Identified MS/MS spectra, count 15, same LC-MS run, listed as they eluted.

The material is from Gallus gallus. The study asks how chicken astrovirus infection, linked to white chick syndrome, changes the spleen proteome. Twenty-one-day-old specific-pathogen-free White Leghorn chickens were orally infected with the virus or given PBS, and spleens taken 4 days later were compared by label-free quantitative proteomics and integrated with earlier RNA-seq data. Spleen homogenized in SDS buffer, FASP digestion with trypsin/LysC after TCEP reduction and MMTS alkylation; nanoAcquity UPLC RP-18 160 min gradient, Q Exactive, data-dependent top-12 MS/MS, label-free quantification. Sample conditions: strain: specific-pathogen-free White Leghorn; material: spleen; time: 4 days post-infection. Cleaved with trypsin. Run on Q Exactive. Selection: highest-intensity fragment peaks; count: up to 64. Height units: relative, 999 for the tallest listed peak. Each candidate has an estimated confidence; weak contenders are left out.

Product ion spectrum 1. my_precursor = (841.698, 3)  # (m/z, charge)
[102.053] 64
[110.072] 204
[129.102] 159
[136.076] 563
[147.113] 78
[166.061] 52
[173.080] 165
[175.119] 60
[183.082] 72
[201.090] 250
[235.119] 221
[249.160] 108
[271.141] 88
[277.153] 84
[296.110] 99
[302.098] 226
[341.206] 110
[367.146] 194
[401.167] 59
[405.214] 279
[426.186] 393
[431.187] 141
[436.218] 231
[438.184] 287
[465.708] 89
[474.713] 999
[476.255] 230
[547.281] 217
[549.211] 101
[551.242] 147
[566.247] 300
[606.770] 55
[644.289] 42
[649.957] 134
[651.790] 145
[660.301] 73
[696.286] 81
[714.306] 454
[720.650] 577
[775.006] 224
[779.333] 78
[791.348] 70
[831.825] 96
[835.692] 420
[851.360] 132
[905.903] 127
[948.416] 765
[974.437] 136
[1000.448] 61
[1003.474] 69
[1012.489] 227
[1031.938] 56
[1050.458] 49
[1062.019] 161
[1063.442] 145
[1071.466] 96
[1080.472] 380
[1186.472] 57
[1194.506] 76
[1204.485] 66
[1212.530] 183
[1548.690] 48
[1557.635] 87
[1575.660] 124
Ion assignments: y1 at 175.119; y4 at 436.218; y5 at 551.242; y6 at 714.306; y7 at 851.360; y7^2 at 426.186; y8 at 948.416; y8^2 at 474.713; y9 at 1063.442; y11^2 at 660.301; y13^2 at 791.348; y15^2 at 905.903; y16^2 at 974.437; y17^2 at 1031.938; y18^2 at 1080.472; y18^3 at 720.650; y19^3 at 775.006; b2 at 201.090; b10 at 1204.485; b13 at 1575.660; y6-H2O at 696.286; y8-H2O^2 at 465.708; y11-NH3^2 at 651.790; b10-H2O at 1186.472; b13-H2O^2 at 779.333; a1 at 102.053; precursor-H2O^3 at 835.692; PH internal at 235.119; H immonium at 110.072; Y immonium at 136.076
Peptide call: EAYPDHTQFDQKDPHYDSSSR [high, 99%]
PTMs: none; Species: Gallus gallus; Precursor neutral mass: 2522.072 Da

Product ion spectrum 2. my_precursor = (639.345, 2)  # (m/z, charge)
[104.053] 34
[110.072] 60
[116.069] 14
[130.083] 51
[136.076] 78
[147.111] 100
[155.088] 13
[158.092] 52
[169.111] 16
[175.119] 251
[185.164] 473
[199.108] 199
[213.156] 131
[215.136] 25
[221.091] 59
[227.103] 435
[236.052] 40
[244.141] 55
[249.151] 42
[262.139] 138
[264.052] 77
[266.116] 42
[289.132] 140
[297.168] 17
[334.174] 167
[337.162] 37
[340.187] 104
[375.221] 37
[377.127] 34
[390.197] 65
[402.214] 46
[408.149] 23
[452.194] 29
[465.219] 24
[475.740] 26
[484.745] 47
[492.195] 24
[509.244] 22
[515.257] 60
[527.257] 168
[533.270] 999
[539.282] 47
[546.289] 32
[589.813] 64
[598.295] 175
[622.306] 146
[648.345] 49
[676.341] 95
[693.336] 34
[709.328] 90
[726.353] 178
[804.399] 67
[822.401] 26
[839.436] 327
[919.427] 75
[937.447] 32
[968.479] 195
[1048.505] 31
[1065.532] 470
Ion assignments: y1 at 147.111; y2 at 262.139; y3 at 390.197; y4 at 527.257; y5 at 598.295; y6 at 726.353; y7 at 839.436; y8 at 968.479; y8^2 at 484.745; y9 at 1065.532; y9^2 at 533.270; y10^2 at 589.813; y4-H2O at 509.244; y6-NH3 at 709.328; y8-H2O^2 at 475.740; y9-NH3 at 1048.505; a2 at 185.164; PE-CO internal at 199.108; PE internal at 227.103; QAH internal at 337.162; LPE internal at 340.187; QAHQ internal at 465.219; PEIQA internal at 539.282; PEIQAH internal at 676.341; H immonium at 110.072
Peptide call: VLPEIQAHQDK [high, 99%]
PTMs: none; Species: Gallus gallus; Precursor neutral mass: 1276.675 Da

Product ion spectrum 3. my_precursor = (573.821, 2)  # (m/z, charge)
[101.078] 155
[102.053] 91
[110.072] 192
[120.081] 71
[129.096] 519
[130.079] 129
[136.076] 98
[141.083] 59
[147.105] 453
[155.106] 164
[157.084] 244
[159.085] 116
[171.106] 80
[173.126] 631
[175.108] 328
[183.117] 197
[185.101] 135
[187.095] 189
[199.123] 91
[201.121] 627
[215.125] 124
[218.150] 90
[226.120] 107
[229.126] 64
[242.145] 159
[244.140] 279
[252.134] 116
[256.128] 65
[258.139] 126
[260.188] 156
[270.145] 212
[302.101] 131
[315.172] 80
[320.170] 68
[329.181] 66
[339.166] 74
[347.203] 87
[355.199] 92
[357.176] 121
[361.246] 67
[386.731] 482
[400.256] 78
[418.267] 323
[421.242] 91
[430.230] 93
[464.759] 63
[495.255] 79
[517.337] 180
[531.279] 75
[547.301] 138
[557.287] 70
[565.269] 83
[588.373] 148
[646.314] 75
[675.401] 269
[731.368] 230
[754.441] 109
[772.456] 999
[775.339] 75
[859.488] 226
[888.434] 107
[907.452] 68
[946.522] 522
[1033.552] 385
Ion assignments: y3 at 361.246; y4 at 418.267; y5 at 517.337; y6 at 588.373; y7 at 675.401; y8 at 772.456; y8^2 at 386.731; y9 at 859.488; y10 at 946.522; y11 at 1033.552; b2 at 201.121; y4-H2O at 400.256; y8-H2O at 754.441; y9-H2O^2 at 421.242; y10-H2O^2 at 464.759; b3-H2O at 270.145; b4-H2O at 357.176; a2 at 173.126; PSA internal at 256.128; AVGT internal at 329.181; PSAV internal at 355.199
Peptide call: LSSSPSAVGTLK [high, 99%]
PTMs: none; Precursor neutral mass: 1145.627 Da

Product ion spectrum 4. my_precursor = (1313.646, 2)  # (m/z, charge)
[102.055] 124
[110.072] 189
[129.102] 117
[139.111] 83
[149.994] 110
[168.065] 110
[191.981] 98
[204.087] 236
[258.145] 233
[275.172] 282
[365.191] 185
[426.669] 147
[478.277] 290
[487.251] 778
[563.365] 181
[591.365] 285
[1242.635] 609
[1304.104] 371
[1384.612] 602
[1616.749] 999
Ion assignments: y2 at 275.172; y4 at 487.251; y13 at 1384.612; b4 at 365.191; b5 at 478.277; b6 at 591.365; b12 at 1242.635; y1-H2O at 129.102; y2-NH3 at 258.145; a6 at 563.365; E immonium at 102.055; H immonium at 110.072
Peptide call: LGHGLLSGEYSKPASAEGEQQPDQK [fairly high, 90%]
PTMs: none; Species: Gallus gallus; Precursor neutral mass: 2625.277 Da

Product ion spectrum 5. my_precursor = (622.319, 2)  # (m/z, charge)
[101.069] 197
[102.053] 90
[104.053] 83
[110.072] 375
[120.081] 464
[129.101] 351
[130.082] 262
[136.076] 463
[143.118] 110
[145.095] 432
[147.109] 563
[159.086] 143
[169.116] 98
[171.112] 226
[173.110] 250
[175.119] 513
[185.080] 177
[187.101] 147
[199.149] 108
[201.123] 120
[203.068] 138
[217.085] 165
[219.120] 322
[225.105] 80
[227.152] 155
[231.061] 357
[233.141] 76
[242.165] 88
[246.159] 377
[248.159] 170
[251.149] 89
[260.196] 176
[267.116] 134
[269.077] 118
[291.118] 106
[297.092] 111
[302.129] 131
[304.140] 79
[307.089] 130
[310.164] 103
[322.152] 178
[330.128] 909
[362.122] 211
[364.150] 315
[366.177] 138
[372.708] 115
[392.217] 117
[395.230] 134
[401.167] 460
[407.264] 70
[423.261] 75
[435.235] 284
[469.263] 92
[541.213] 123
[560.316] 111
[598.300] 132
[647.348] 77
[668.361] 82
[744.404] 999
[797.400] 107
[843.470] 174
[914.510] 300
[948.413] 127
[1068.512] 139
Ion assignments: y3 at 423.261; y4 at 560.316; y5 at 647.348; y6 at 744.404; y6^2 at 372.708; y7 at 843.470; y8 at 914.510; b2 at 231.061; b3 at 330.128; b4 at 401.167; y1-H2O at 129.101; a2 at 203.068; PSH-H2O internal at 304.140; PSH internal at 322.152; PSHL internal at 435.235; PSHLY internal at 598.300; H immonium at 110.072; Y immonium at 136.076
Peptide call: DDVAVPSHLYK [high, 98%]
PTMs: none; Species: Gallus gallus; Precursor neutral mass: 1242.623 Da

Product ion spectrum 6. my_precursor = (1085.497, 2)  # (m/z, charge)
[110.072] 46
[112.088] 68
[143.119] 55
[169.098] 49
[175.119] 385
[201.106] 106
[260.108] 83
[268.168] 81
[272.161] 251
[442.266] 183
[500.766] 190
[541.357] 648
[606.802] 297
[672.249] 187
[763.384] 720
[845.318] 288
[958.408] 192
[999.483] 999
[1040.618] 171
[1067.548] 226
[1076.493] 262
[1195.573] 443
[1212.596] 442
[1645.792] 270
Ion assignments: y1 at 175.119; y4 at 541.357; y10 at 1212.596; y10^2 at 606.802; y13^2 at 763.384; y17^2 at 999.483; b8 at 845.318; b9 at 958.408; y10-NH3 at 1195.573; precursor-H2O^2 at 1076.493; PDSEQD internal at 672.249; R-NH3 immonium at 112.088
Peptide call: GDVEEDEAIPDSEQDIRPR [fairly high, 90%]
PTMs: none; Species: Gallus gallus; Precursor neutral mass: 2168.979 Da

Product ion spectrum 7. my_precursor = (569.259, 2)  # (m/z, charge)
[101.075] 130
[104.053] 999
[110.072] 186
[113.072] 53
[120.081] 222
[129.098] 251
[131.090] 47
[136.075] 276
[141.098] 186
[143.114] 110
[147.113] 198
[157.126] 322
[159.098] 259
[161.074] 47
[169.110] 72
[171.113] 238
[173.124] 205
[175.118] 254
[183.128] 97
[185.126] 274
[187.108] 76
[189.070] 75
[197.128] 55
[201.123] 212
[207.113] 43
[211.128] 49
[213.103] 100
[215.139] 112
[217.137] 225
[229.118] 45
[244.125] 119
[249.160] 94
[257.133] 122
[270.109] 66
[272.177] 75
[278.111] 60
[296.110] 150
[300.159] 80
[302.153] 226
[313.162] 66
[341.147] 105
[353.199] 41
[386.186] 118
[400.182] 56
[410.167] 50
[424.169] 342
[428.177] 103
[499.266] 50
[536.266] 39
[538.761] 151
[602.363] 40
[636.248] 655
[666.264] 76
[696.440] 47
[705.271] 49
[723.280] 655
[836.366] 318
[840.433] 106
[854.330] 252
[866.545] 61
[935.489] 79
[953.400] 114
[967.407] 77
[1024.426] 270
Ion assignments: y1 at 147.113; y2 at 296.110; y4 at 424.169; y6 at 636.248; y7 at 723.280; y8 at 836.366; y9 at 967.407; y10 at 1024.426; b2 at 171.113; b3 at 302.153; y7-H2O at 705.271; GM-CO internal at 161.074; GM internal at 189.070; LS internal at 201.123; PDG internal at 270.109; PDGA internal at 341.147; M immonium at 104.053
Peptide call: LGMLSPDGAC(+45.99)K [high, 99%]
PTMs: methylthio (MMTS) blocking on C10; Species: Gallus gallus; Precursor neutral mass: 1136.503 Da

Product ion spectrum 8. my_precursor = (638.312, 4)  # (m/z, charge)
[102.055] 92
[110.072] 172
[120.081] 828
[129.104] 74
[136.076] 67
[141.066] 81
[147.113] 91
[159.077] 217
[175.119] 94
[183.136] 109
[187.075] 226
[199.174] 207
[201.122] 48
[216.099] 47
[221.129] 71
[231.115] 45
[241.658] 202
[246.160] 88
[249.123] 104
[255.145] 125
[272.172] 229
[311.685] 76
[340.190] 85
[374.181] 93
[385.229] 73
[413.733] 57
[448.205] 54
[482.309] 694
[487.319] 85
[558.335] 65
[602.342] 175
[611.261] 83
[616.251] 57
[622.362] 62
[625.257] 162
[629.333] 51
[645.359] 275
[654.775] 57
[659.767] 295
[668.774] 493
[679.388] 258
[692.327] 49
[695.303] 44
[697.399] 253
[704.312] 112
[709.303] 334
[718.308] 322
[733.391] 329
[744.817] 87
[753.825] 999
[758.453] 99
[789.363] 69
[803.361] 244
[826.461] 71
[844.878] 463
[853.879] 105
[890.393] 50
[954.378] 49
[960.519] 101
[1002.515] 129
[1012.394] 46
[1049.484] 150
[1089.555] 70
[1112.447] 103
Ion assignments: y1 at 175.119; y2 at 272.172; y4 at 482.309; y4^2 at 241.658; y7 at 697.399; b8 at 954.378; b10 at 1112.447; b11^2 at 625.257; b12^2 at 668.774; b13^2 at 718.308; b14^2 at 753.825; b15^2 at 803.361; b16^2 at 853.879; y2-NH3 at 255.145; y6-H2O at 622.362; y6-H2O^2 at 311.685; y7-H2O at 679.388; y8-H2O at 826.461; y8-H2O^2 at 413.733; b11-H2O^2 at 616.251; b12-H2O^2 at 659.767; b13-H2O^2 at 709.303; b14-H2O^2 at 744.817; b16-H2O^2 at 844.878; GT-H2O internal at 141.066; GT internal at 159.077; VT internal at 201.122; GGT internal at 216.099; TF-CO internal at 221.129; TF-H2O internal at 231.115; TF internal at 249.123; E immonium at 102.055; H immonium at 110.072; F immonium at 120.081; Y immonium at 136.076
Peptide call: C(+45.99)SYRPTAEGTHSVAVTFGGTPIPR [high, 99%]
PTMs: methylthio (MMTS) blocking on C1; Species: Gallus gallus; Precursor neutral mass: 2549.219 Da

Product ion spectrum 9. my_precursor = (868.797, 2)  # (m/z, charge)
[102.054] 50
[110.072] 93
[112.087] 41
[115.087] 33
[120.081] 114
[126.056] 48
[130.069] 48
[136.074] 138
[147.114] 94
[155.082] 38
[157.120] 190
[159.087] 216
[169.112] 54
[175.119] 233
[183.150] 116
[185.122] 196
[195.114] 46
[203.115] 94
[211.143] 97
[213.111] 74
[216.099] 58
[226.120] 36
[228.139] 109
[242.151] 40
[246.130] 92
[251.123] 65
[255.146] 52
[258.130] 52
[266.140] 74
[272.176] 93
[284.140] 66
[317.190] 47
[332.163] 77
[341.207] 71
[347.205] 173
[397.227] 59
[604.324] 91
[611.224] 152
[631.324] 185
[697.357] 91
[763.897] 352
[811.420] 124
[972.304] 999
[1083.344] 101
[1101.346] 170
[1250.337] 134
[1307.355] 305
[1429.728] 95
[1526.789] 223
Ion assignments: y1 at 175.119; y3 at 347.205; y5 at 611.224; y8 at 972.304; y9 at 1101.346; y10 at 1250.337; y11 at 1307.355; y9-H2O at 1083.344; ASG internal at 216.099; E immonium at 102.054; R-NH3 immonium at 112.087
Peptide call: LASGTGC(+45.99)EPC(+45.99)DC(+45.99)DTAR [fairly high, 90%]
PTMs: methylthio (MMTS) blocking on C7, methylthio (MMTS) blocking on C10 and methylthio (MMTS) blocking on C12; Species: Gallus gallus; Precursor neutral mass: 1735.579 Da

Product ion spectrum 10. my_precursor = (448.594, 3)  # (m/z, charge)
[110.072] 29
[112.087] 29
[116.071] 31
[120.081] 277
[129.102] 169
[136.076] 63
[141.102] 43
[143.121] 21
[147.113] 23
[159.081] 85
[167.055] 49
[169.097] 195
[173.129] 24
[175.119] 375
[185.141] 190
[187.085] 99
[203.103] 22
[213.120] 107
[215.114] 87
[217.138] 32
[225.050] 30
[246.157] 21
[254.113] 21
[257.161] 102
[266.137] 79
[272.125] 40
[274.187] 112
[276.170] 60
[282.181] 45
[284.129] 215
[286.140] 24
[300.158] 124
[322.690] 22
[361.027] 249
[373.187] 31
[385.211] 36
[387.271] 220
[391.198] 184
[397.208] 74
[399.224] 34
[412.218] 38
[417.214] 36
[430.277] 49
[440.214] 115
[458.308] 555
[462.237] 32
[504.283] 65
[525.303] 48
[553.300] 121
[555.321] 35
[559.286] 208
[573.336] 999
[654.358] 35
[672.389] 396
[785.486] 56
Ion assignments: y1 at 175.119; y2 at 274.187; y3 at 387.271; y4 at 458.308; y5 at 573.336; y7 at 785.486; b2 at 276.170; b3 at 391.198; b5 at 559.286; y2-NH3 at 257.161; y5-H2O at 555.321; b3-H2O at 373.187; b6-H2O at 654.358; precursor^2 at 672.389; PA-CO internal at 141.102; PA internal at 169.097; PAL internal at 282.181; VDA internal at 286.140; DPAL internal at 397.208; ALVD internal at 399.224; KDPA internal at 412.218; R-NH3 immonium at 112.087; F immonium at 120.081
Peptide call: FKDPALVDALVR [high, 99%]
PTMs: none; Precursor neutral mass: 1342.760 Da

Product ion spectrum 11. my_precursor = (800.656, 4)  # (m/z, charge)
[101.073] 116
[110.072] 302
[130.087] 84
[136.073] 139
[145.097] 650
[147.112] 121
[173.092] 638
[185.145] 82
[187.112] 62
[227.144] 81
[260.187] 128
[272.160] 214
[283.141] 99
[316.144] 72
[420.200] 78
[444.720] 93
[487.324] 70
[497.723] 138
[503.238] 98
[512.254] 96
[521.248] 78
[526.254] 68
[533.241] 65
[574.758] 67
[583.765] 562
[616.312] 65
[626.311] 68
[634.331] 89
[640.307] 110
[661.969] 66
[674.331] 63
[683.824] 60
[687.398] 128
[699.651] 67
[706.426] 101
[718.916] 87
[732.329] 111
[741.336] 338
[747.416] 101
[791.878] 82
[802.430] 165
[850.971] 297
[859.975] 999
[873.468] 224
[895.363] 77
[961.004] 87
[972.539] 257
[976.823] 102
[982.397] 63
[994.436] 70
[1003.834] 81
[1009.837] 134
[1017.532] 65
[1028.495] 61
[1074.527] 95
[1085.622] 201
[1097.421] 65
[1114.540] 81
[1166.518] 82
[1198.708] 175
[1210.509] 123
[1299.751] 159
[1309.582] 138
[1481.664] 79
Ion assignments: y1 at 147.112; y4 at 487.324; y6 at 687.398; y7 at 802.430; y8 at 873.468; y9 at 972.539; y10 at 1085.622; y11 at 1198.708; y12 at 1299.751; y16^2 at 859.975; y18^2 at 961.004; y26^3 at 976.823; y27^3 at 1009.837; b2 at 173.092; b3 at 272.160; b8^2 at 444.720; b9^2 at 526.254; b10 at 1166.518; b10^2 at 583.765; b11^2 at 640.307; b12^2 at 683.824; b13 at 1481.664; b13^2 at 741.336; b20^2 at 1114.540; y1-NH3 at 130.087; y16-H2O^2 at 850.971; b10-H2O^2 at 574.758; b13-H2O^2 at 732.329; a2 at 145.097; PGQ internal at 283.141; PGQH internal at 420.200; IDHH internal at 503.238; PGQHT internal at 521.248; PGQHTL internal at 634.331; H immonium at 110.072
Peptide call: TAVIDHHNYDISDPGQHTLIVADAENLLK [high, 99%]
PTMs: none; Species: Gallus gallus; Precursor neutral mass: 3198.595 Da

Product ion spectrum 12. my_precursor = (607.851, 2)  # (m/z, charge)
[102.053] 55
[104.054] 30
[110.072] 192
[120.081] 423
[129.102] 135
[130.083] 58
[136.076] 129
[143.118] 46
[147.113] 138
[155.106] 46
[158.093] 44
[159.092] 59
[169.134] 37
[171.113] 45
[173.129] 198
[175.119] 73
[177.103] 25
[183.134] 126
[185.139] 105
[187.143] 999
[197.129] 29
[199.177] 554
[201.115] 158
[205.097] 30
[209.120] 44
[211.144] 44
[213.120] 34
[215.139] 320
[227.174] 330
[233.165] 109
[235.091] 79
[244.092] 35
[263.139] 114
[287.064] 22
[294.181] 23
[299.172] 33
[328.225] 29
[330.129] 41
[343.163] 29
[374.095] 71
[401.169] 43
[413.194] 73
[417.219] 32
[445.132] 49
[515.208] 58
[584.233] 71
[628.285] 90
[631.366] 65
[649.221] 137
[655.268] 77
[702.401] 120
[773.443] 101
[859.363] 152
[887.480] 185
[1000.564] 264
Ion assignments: y1 at 147.113; y5 at 631.366; y6 at 702.401; y7 at 773.443; y8 at 887.480; y9 at 1000.564; b2 at 215.139; b3 at 328.225; y1-H2O at 129.102; b2-H2O at 197.129; a2 at 187.143; LNA internal at 299.172; AEE internal at 330.129; AAEE internal at 401.169
Peptide call: TILNAAEEILK [high, 99%]
PTMs: none; Species: Gallus gallus; Precursor neutral mass: 1213.687 Da

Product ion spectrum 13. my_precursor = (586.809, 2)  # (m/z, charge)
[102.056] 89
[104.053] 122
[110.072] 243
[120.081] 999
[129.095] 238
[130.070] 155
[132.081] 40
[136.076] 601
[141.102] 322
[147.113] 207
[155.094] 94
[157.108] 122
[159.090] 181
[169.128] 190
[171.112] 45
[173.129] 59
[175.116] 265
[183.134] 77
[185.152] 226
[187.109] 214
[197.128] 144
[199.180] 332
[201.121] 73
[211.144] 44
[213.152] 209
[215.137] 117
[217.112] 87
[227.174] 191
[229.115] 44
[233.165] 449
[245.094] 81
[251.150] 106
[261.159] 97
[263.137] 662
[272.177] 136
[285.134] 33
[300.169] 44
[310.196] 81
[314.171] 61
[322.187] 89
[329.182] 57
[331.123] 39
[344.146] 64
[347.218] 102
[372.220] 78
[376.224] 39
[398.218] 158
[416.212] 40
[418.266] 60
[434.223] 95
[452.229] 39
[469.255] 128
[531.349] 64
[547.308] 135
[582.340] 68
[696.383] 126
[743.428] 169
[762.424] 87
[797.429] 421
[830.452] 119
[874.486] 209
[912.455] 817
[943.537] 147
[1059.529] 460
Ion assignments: y2 at 322.187; y3 at 469.255; y4 at 582.340; y5 at 696.383; y6 at 797.429; y7 at 912.455; y8 at 1059.529; b2 at 261.159; y1-H2O at 157.108; y3-NH3 at 452.229; a2 at 233.165; TNL internal at 329.182; DTN internal at 331.123; F immonium at 120.081
Peptide call: IFDTNLFFR [high, 99%]
PTMs: none; Species: Gallus gallus; Precursor neutral mass: 1171.603 Da

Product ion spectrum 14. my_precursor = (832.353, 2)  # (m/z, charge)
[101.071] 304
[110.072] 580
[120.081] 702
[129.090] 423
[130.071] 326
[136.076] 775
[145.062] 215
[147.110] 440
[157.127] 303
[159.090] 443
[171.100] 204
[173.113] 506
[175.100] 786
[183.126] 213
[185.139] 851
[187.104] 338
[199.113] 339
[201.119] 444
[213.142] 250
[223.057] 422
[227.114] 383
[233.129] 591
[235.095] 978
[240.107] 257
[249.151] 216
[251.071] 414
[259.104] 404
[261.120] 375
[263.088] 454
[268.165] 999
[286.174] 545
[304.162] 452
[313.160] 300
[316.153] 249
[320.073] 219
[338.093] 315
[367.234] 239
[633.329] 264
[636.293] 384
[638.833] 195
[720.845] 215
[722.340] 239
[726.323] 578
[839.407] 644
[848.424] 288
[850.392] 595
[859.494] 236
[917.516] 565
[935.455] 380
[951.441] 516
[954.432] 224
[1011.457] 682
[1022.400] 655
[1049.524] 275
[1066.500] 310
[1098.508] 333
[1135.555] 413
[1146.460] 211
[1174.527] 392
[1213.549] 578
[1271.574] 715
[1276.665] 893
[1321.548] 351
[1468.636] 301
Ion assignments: y6 at 722.340; y8 at 850.392; y9 at 951.441; y10 at 1098.508; y11 at 1213.549; b3-H2O at 320.073; a2 at 223.057; F immonium at 120.081
Peptide call: TC(+45.99)SLDFTGAMEDISK [fairly high, 90%]
PTMs: methylthio (MMTS) blocking on C2; Species: Gallus gallus; Precursor neutral mass: 1662.691 Da

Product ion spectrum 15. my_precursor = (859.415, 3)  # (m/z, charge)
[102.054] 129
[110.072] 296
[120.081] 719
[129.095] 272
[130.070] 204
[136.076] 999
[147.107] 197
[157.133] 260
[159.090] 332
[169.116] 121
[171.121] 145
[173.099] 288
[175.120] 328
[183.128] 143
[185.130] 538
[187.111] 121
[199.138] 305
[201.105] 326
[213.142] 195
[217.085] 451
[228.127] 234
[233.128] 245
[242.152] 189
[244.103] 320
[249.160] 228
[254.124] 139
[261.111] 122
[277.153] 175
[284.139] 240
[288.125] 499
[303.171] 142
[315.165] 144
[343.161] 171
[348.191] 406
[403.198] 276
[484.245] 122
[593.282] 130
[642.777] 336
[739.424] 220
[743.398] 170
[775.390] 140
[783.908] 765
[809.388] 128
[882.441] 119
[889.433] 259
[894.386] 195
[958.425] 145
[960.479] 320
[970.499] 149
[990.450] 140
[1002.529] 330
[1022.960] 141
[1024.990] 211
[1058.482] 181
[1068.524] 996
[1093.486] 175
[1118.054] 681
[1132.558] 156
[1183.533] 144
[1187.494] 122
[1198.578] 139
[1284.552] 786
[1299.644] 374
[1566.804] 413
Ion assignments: y1 at 175.120; y6 at 739.424; y10 at 1198.578; y11 at 1299.644; y14 at 1566.804; y14^2 at 783.908; y18^2 at 1022.960; y19^2 at 1058.482; b2 at 185.130; b3 at 348.191; y14-NH3^2 at 775.390; a2 at 157.133; E immonium at 102.054; H immonium at 110.072; Y immonium at 136.076
Peptide call: AIYLAEEAC(+45.99)PGITDNMVSHLVQR [fairly high, 90%]
PTMs: methylthio (MMTS) blocking on C9; Precursor neutral mass: 2575.223 Da